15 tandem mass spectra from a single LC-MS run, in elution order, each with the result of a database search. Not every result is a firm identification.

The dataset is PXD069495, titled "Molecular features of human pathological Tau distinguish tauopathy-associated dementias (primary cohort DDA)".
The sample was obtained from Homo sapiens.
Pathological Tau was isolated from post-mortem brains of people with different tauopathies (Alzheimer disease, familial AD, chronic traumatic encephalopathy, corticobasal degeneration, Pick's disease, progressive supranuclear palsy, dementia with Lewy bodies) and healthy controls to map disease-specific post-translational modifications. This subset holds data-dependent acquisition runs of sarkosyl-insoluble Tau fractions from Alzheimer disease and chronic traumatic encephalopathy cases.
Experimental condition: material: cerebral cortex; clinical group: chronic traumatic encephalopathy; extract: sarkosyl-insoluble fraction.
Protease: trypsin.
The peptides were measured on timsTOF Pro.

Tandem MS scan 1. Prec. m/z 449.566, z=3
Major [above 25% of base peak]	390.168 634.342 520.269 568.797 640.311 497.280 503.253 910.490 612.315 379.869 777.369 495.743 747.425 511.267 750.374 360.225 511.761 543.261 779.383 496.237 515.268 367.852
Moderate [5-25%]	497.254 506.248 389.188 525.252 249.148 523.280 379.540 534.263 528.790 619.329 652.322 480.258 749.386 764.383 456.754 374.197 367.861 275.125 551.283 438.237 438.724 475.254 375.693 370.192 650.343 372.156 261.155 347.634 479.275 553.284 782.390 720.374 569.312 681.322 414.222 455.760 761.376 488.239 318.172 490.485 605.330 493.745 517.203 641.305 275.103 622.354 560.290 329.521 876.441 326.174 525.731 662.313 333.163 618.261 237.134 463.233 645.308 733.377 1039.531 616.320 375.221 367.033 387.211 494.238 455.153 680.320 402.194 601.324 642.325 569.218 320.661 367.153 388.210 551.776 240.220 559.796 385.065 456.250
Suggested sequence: unassigned

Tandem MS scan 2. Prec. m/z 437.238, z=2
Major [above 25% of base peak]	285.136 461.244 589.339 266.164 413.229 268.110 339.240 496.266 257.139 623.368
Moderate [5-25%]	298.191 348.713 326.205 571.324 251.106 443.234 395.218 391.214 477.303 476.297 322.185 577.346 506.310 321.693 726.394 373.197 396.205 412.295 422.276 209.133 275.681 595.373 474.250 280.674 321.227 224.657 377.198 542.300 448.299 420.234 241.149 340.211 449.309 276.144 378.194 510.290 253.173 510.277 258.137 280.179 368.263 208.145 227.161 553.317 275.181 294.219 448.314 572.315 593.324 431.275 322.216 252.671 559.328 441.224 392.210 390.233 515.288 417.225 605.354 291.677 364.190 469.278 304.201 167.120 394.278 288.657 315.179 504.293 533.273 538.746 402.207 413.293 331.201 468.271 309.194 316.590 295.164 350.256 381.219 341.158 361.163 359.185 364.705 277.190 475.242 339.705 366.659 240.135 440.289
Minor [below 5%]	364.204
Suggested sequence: FHKPITM
Certainty: 95%
Matched intensity: 39%
Fragment ions:
  251.11 y2
  257.14 a2
  285.14 b2
  339.24 KPI internal
  364.19 y3
  395.22 b3-H2O
  396.21 b3-NH3
  413.23 b3
  440.29 KPIT internal
  443.23 y4-H2O
  461.24 y4
  476.30 HKPI internal
  510.28 b4
  571.32 y5-H2O
  572.32 y5-NH3
  589.34 y5
  595.37 a5
  605.35 b5-H2O
  623.37 b5
  726.39 y6

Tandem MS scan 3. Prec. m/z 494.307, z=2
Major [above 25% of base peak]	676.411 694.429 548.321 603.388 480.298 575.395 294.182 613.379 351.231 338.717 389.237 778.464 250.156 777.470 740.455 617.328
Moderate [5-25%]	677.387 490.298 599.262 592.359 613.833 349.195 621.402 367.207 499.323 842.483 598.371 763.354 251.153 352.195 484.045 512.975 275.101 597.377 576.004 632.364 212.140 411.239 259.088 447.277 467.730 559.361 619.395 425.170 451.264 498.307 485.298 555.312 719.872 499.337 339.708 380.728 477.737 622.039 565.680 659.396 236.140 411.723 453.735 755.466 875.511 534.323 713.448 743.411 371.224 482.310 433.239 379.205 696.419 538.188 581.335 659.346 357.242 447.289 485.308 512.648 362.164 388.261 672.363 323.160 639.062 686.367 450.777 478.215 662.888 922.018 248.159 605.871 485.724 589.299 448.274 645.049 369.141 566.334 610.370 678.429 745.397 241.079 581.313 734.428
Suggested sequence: IPT[Dehydrated]PVIHTK
Certainty: 45%
Other candidates: IPTPVIHT[Dehydrated]K, probability 20%
Positional isomers that this scan does not fully resolve.
Fragment ions (best match):
  248.16 y2
  294.18 b3
  338.72 y6-H2O++
  367.21 y3-H2O
  380.73 y7-NH3++
  389.24 y7++
  447.28 PVIH internal
  480.30 y4-H2O
  485.30 precursor-H2O++
  490.30 b5
  498.31 y4
  548.32 PVIHT internal
  575.40 a6
  597.38 y5
  603.39 b6
  676.41 y6-H2O
  694.43 y6
  740.46 b7
  777.47 y7

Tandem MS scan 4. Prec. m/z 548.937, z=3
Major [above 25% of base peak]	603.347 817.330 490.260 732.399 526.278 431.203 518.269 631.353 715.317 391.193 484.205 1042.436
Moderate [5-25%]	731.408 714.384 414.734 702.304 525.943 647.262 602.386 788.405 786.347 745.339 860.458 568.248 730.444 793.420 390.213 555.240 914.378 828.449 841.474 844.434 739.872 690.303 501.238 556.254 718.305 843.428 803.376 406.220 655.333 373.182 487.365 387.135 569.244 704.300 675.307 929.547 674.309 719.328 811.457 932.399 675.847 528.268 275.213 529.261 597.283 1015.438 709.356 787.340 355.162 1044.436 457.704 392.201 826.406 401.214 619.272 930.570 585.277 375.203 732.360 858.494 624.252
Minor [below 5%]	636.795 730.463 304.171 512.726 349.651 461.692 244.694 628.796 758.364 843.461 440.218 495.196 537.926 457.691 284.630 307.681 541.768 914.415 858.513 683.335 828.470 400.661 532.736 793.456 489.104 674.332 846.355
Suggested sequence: [Glu->pyro-Glu]-EYRPC[Propionamide]DPQLVSER
Certainty: 50%
Fragment ions:
  373.18 y3-H2O
  387.14 PC[Propionamide]D internal
  391.19 y3
  400.66 b6-NH3++
  406.22 y7-NH3++
  414.73 y7++
  431.20 b3
  457.69 b7++
  490.26 y4
  512.73 b8-H2O++
  603.35 y5
  674.31 a5
  702.30 b5
  714.38 y6-NH3
  731.41 y6
  758.36 y12-H2O++
  817.33 b6
  828.45 y7
  914.38 b7
  1042.44 b8

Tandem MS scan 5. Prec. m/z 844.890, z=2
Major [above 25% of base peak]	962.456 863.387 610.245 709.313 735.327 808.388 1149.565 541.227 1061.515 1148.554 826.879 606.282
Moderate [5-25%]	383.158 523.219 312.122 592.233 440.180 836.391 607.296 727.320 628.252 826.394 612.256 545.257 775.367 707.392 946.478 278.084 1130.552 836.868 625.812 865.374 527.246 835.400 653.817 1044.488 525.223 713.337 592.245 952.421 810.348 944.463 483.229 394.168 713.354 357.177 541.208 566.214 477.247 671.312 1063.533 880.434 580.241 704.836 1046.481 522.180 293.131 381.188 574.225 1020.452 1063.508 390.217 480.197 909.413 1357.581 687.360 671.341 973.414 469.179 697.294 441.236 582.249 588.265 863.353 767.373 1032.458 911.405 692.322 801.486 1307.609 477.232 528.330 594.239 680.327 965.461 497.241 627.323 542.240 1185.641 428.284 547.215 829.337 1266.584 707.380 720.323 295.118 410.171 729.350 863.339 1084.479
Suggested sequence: [Glu->pyro-Glu]-EAEAGTSVVQEESSAGR
Certainty: 75%
Fragment ions:
  312.12 b3
  357.18 VQE internal
  383.16 b4
  440.18 b5
  477.25 y5
  523.22 b6-H2O
  541.23 b6
  588.27 y6-H2O
  606.28 y6
  610.25 b7-H2O
  628.25 b7
  653.82 y13++
  680.33 y14-H2O++
  709.31 b8-H2O
  727.32 b8
  735.33 y7
  808.39 b9-H2O
  826.39 b9
  836.39 precursor-NH3++
  863.39 y8
  962.46 y9
  1044.49 y10-NH3
  1061.52 y10
  1130.55 y11-H2O
  1148.55 y11
  1149.57 y11 iso1

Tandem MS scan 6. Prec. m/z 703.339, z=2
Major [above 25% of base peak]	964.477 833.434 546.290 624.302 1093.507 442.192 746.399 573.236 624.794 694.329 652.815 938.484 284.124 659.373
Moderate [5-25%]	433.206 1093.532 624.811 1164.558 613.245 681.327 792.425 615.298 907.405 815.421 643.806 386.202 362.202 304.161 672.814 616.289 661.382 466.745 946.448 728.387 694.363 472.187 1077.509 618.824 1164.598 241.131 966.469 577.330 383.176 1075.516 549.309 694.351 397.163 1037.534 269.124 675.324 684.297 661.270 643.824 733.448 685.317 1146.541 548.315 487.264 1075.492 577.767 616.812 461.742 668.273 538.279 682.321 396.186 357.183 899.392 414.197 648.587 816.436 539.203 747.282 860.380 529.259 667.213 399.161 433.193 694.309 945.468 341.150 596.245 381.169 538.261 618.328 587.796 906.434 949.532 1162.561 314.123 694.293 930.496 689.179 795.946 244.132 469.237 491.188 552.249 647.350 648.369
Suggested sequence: unknown

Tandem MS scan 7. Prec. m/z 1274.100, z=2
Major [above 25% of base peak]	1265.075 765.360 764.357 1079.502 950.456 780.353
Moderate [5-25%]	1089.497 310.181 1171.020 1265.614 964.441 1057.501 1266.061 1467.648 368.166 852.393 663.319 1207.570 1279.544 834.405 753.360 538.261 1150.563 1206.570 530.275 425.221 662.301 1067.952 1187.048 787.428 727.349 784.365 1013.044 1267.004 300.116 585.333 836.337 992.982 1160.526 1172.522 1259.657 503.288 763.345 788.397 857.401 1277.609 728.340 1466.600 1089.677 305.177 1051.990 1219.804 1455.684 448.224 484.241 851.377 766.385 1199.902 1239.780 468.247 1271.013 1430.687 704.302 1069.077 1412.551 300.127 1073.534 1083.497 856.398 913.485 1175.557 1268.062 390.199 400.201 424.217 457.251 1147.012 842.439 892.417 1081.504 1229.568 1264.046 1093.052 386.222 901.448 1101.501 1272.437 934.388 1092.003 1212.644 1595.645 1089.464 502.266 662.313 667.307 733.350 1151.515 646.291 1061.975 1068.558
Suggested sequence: QAFTDVATGSLGQ[Deamidated]GLGAAC[Propionamide]GMAYTGK
Certainty: 35%
Other candidates: QAFTDVATGSLGQGLGAAC[Propionamide]GMAYTGK isolated at M+1, probability 10%
The 1 Da shift has two readings: isotope or deamidation.
Fragment ions (best match):
  305.18 y3
  448.22 b4
  468.25 y4
  662.31 b6
  727.35 y7
  733.35 b7
  834.41 b8
  857.40 y18++
  992.98 y21++
  1073.53 b11-H2O
  1092.00 y23-H2O++
  1265.08 precursor-H2O++
  1277.61 b13
  1430.69 b15-NH3

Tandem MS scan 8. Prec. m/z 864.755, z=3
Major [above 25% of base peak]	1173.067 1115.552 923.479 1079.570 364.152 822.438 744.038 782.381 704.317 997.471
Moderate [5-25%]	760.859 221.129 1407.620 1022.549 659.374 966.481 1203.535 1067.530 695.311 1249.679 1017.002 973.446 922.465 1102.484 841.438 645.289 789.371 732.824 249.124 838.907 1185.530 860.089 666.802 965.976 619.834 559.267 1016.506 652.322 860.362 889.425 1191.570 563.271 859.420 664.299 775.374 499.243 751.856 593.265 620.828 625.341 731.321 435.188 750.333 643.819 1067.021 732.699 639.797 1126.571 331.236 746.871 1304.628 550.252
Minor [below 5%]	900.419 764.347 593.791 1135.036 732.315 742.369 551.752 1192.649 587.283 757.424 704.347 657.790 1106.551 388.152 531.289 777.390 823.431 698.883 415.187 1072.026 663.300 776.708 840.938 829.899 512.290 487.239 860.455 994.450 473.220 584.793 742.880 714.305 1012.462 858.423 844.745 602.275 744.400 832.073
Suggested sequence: none found

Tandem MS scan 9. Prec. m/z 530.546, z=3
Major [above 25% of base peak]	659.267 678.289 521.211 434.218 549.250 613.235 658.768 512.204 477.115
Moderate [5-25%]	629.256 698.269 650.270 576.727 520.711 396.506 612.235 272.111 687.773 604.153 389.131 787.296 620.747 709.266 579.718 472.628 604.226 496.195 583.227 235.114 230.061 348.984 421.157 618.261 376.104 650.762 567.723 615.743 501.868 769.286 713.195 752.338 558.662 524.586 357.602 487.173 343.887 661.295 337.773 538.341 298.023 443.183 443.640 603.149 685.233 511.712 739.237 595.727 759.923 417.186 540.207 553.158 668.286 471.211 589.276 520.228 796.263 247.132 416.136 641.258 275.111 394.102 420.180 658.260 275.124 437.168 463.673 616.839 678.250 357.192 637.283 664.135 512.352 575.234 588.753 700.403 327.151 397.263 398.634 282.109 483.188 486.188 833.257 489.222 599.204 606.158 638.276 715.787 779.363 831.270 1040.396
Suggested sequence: SWFEPLVEDMQR, carrying an iron(III) ion in place of three protons (+52.911 Da) at an undetermined site
Certainty: 40%
Fragment ions:
  275.12 y4++
  417.19 y3-NH3
  434.22 y3
  549.25 y4
  576.73 y9-NH3++
  603.15 b4
  658.77 y10++
  678.29 y5

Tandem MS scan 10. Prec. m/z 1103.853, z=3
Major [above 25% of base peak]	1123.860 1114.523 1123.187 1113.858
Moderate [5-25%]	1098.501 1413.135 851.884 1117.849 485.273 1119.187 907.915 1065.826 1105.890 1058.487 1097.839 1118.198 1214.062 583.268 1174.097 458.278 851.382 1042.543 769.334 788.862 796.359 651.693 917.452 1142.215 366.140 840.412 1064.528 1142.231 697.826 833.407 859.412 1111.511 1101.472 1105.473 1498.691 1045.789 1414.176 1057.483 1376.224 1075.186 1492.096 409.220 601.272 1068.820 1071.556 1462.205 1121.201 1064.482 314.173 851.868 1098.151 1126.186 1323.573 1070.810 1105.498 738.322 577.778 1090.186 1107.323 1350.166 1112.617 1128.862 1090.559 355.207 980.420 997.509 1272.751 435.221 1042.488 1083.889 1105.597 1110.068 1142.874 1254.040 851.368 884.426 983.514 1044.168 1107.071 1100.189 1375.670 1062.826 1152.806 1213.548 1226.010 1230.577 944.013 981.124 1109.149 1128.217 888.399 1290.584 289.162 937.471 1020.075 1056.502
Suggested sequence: VSQGLNGDLYFSN[Deamidated]VLPEDTREDYIC[Propionamide]YAR
Certainty: 75%
Other candidates: VSQGLN[Deamidated]GDLYFSNVLPEDTREDYIC[Propionamide]YAR, probability 5%
Positional isomers that this scan does not fully resolve.
Fragment ions (best match):
  409.22 y3
  485.27 b5
  583.27 y4
  738.32 y11++
  851.38 y13++
  851.88 y13++ iso1
  859.41 y6
  907.92 y14++
  1058.49 y17++
  1097.84 precursor-H2O+++
  1213.55 y19++
  1413.14 y23++

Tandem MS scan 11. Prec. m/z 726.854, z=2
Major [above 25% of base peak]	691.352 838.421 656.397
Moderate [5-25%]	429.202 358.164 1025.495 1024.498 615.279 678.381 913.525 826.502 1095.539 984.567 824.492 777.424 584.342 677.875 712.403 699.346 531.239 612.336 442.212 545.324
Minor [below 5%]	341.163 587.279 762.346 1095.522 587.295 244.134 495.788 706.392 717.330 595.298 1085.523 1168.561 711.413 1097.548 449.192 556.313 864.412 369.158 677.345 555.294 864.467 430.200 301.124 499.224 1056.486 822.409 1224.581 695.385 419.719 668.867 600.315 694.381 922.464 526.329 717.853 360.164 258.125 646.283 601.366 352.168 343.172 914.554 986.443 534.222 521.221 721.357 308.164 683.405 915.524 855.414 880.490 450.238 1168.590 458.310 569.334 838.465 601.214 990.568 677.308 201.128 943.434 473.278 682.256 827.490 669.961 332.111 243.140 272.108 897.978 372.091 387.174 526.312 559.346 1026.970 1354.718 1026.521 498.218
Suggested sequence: DLEAWFPGSGAFR
Certainty: 99%
Matched intensity: 43%
Fragment ions:
  358.16 b3
  419.72 y8++
  429.20 b4
  587.28 a5
  615.28 b5
  691.35 y7
  717.85 precursor-H2O++
  762.35 b6
  838.42 y8
  1024.50 y9
  1025.50 y9 iso1
  1095.54 y10
  1224.58 y11

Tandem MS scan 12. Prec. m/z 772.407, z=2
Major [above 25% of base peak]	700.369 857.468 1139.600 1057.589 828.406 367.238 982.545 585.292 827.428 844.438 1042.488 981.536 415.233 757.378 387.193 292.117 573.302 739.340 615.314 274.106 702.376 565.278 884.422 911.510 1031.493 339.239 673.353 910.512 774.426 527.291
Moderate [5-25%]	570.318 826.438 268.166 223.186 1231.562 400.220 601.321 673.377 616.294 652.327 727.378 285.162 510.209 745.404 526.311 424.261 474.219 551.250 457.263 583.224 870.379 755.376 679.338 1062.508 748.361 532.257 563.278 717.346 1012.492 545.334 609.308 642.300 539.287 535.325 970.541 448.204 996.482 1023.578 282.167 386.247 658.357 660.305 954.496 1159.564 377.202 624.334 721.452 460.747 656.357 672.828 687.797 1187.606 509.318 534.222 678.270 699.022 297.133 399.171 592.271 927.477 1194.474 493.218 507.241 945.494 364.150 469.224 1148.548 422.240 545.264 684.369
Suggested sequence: GPLVFGEPIAASLGTD
Certainty: 75%
Fragment ions:
  268.17 b3
  274.11 y3-H2O
  292.12 y3
  339.24 a4
  367.24 b4
  387.19 y4-H2O
  474.22 y5-H2O
  545.26 y6-H2O
  563.28 y6
  616.29 y7-H2O
  700.37 b7
  826.44 y9-H2O
  844.44 y9
  910.51 b9
  911.51 b9 iso1
  981.54 b10
  982.55 b10 iso1
  1012.49 y11-H2O
  1139.60 b12
  1159.56 y12-H2O

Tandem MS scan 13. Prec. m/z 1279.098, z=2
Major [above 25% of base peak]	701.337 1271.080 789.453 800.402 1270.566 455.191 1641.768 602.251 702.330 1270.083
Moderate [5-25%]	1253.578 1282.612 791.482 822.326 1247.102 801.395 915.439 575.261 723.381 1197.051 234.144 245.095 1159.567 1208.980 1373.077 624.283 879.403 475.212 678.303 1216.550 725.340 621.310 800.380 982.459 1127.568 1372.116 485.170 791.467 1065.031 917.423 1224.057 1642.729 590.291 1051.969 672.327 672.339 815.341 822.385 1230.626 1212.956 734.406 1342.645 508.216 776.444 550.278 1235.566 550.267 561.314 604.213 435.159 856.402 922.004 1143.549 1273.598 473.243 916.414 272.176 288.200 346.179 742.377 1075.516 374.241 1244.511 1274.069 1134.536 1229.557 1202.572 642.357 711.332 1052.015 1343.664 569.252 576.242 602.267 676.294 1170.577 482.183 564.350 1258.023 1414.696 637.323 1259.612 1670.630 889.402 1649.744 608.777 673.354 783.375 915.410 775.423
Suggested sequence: YQYFVVDPMAEYN[Deamidated]M[Oxidation]PQYILR
Certainty: 15%
Other candidates: YQYFVVDPM[Oxidation]AEYNMPQYILR isolated at M+1, probability 10%
Fragment ions (best match):
  288.20 y2
  455.19 b3
  564.35 y4
  602.27 b4
  672.33 y10++
  701.34 b5
  783.38 b6-NH3
  789.45 y6
  800.40 b6
  879.40 y14++
  915.44 b7
  1052.02 y17++
  1247.10 precursor-CH4SO++
  1270.08 precursor-H2O++
  1270.57 precursor-NH3++
  1343.66 y10
  1414.70 y11
  1642.73 y13

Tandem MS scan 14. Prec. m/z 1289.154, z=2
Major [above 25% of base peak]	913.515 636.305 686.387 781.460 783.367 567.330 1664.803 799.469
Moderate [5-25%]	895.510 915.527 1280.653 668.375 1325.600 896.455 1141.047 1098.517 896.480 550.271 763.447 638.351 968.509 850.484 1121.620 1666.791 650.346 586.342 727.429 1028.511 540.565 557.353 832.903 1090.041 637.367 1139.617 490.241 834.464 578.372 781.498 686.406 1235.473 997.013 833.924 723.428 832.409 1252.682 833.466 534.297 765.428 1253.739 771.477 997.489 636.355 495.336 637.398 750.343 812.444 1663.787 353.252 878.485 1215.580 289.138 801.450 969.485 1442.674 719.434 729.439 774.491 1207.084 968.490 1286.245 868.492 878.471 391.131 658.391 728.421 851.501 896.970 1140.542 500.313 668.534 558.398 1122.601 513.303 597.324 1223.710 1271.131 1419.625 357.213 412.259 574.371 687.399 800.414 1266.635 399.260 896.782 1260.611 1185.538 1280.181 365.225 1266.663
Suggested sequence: ALLTWTLNPQ[Deamidated]IDNEALFSC[Propionamide]EVK
Certainty: 75%
Other candidates: ALLTWTLNPQIDNEALFSC[Propionamide]EVK isolated at M+1, probability 10%
The 1 Da shift has two readings: isotope or deamidation.
Fragment ions (best match):
  357.21 y3-H2O
  391.13 SC[Propionamide]E internal
  399.26 b4
  567.33 b5-H2O
  636.31 y5
  658.39 a6
  668.38 b6-H2O
  686.39 b6
  771.48 a7
  781.46 b7-H2O
  783.37 y6
  799.47 b7
  832.90 y14++
  895.51 b8-H2O
  896.46 y7
  896.48 b8-NH3
  913.52 b8
  1090.04 y18++
  1121.62 b10-H2O
  1122.60 b10-NH3
  1139.62 b10
  1140.54 y19++
  1141.05 y19++ iso1
  1252.68 b11
  1280.65 precursor-NH3++
  1325.60 y11
  1664.80 y14

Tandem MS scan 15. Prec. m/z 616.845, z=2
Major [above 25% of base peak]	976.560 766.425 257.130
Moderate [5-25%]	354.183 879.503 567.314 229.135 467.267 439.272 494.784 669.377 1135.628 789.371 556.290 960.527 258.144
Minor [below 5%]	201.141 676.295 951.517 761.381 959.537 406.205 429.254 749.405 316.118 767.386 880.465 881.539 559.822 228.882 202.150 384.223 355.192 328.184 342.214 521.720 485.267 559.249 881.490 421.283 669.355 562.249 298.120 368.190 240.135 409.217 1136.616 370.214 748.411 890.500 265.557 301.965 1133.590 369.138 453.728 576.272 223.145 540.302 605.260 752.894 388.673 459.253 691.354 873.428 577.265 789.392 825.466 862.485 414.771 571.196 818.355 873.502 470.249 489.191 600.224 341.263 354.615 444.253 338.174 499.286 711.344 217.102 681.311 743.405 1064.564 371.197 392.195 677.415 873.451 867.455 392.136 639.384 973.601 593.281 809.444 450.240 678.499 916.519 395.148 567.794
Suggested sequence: not identified